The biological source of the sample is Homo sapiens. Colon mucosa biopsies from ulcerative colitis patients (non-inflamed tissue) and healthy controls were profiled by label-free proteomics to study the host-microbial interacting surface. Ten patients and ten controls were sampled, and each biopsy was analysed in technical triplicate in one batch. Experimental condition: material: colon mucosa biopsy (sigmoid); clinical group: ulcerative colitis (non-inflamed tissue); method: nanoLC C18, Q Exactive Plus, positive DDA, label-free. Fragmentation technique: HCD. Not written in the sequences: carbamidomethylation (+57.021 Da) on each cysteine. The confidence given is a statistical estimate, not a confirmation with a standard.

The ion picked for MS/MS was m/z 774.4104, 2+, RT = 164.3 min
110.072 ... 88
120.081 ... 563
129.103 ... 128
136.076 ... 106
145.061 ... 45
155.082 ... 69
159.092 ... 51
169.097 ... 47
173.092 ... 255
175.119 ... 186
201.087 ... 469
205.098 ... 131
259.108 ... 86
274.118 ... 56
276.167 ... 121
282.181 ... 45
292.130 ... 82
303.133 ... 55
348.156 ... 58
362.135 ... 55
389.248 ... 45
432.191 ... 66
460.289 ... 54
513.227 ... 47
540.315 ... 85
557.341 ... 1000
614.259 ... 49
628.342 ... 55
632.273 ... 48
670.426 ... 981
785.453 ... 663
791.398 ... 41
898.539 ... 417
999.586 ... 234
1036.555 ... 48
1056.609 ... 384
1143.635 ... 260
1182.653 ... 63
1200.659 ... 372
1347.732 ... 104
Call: AEFGSGTLDLPALTR
Posterior probability: 0.99
Modified residues: none; Formula: C68H110N18O23; Precursor error: +4.6 ppm; Matched intensity: 88%; Bond coverage: 13 of 14; From protein: Epiplakin (EPPK1, P58107); Precursor neutral mass: 1546.806 Da
Marked peaks:
ion	m/z
imm F	120.081
internal GS	145.061
internal PA	169.097
a2	173.092
y1	175.119
b2	201.087
internal FG	205.098
internal FGS-H2O	274.118
y2	276.167
internal LPA	282.181
internal FGS	292.130
internal GSGT	303.133
b3	348.156
y3	389.248
y4	460.289
y5-NH3	540.315
y5	557.341
b7-H2O	632.273
y6	670.426
y7	785.453
y8	898.539
y9	999.586
y10	1056.609
y11	1143.635
y12-H2O	1182.653
y12	1200.659
y13	1347.732